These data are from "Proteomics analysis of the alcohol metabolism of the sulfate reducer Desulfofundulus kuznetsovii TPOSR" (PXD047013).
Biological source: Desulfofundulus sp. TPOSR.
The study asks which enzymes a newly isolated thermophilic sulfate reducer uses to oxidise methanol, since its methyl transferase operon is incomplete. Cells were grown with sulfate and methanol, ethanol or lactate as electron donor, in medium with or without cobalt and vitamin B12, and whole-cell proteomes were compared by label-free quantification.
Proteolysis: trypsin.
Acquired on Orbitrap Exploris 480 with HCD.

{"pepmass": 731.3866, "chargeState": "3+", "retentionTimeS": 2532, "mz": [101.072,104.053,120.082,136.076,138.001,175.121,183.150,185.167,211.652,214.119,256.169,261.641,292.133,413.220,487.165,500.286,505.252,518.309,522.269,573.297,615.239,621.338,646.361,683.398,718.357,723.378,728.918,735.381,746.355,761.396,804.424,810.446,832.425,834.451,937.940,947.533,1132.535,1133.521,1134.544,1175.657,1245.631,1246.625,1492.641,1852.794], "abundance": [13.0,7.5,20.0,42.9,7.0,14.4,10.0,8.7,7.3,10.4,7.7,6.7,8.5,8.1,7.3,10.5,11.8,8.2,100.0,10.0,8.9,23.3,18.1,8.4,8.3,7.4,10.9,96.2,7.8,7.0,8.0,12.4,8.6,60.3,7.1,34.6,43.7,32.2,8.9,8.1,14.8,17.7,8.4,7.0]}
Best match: LGFTVQDAGQDLLVNVPSYR
Probability: 99%
Mods: none
Formula: C98H154N26O31
Calculated mass: 2191.1273 Da
Precursor error: +4.8 ppm
Bond coverage: 12 of 19
Protein match: Phenylalanine--tRNA ligase beta subunit (pheT, A0A1M6F6K9)
Measured neutral mass: 2191.138 Da
Interpreted peaks:
101.072: imm(Q)
120.082: imm(F)
136.076: imm(Y)
175.121: y_1
214.119: internal VN
261.641: y_4²⁺
500.286: b_5-H2O
505.252: y_4-NH3
518.309: b_5
522.269: y_4
621.338: y_5
646.361: b_6
718.357: y_6-NH3
735.381: y_6
761.396: b_7
832.425: b_8
834.451: y_7
947.533: y_8
1132.535: b_11
1175.657: y_10
1245.631: b_12
1246.625: b_12+i